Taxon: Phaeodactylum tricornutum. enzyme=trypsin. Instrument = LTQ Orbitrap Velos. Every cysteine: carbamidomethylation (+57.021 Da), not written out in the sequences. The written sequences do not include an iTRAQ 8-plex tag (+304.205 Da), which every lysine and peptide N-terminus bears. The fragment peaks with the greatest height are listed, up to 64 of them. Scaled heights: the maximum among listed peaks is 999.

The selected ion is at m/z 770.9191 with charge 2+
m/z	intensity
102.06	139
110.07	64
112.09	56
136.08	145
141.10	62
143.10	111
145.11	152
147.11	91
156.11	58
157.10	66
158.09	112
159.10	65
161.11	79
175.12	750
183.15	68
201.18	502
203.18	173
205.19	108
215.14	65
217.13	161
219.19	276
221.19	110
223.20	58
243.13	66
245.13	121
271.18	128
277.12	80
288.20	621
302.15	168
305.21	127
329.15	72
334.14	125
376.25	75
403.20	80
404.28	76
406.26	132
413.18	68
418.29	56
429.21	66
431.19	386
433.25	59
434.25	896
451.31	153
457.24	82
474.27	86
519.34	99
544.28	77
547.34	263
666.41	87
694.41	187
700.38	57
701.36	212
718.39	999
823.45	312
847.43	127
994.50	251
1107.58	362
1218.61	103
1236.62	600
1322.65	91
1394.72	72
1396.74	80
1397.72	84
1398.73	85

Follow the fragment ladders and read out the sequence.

The precursor, m/z 770.9191 with charge state 2+, has neutral mass 1539.824 Da.

y series (read from the C-terminus; start 19.018, water plus a proton):
y1 175.12: +156.10 = R
y2 288.20: +113.08 = L/I
y? 474.27: +186.07 = a gap that fits W, or A + D, or E + G (order open)
y? 718.39: +244.12 = a gap that fits F + P, or L/I + M (order open)
y? 847.43: +129.04 = E
y? 994.50: +147.07 = F
y? 1107.58: +113.08 = L/I
Spacing between the final y ion and MH+: 433.25 = E with the terminal +304.21

b ions in order from the N-terminus, measured from a proton (1.007):
b1 434.25: +433.24 = E with the terminal +304.21
b2 547.34: +113.09 = L/I
b3 694.41: +147.07 = F
b4 823.45: +129.04 = E

From these steps alone: ELFE<gap 244.12><gap 186.07>LR. L is written for L/I.

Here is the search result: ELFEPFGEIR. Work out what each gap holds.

244.12 Da is PF, whose residues add up to 244.121.
186.07 Da is GE, whose residues add up to 186.064.
The peptide's calculated mass is 1539.824 Da.

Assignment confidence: 0.99
Interpreted peaks:
102.06 imm(E)
112.09 imm(R-17)
158.09 y(1)-17
175.12 y(1)
215.14 internal-EI-28
217.13 internal-PF-28
243.13 internal-EI
245.13 internal-PF
271.18 y(2)-17
277.12 internal-FE
288.20 y(2)
302.15 internal-PFG
334.14 internal-FGE
406.26 a(1)
431.19 internal-EPFG
434.25 b(1)
457.24 y(4)-17
474.27 y(4)
519.34 a(2)
544.28 internal-PFGEI
547.34 b(2)
666.41 a(3)
694.41 b(3)
700.38 y(6)-18
701.36 y(6)-17
718.39 y(6)
823.45 b(4)
847.43 y(7)
994.50 y(8)
1107.58 y(9)